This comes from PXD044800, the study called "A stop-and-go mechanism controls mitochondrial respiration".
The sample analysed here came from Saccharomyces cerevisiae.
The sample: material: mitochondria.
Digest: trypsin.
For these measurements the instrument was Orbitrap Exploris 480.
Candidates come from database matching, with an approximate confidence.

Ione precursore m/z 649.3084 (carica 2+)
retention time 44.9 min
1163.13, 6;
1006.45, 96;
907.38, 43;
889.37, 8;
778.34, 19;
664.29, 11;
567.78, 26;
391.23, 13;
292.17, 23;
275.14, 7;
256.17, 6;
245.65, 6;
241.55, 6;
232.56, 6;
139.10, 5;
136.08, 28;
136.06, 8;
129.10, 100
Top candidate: YKVENED[Dehydrated]QYK
Confidence: 0.60
Not ruled out: YKVENE[Dehydrated]DQYK (0.30)
The site of the modification is ambiguous.
Neutral mass: 1296.602 Da
Identified fragments (top candidate):
  129.10 y1-H2O
  136.08 immonium Y
  275.14 b2-NH3
  292.17 b2
  391.23 b3
  567.78 y9²⁺
  664.29 y5
  778.34 y6
  889.37 y7-H2O
  907.38 y7
  1006.45 y8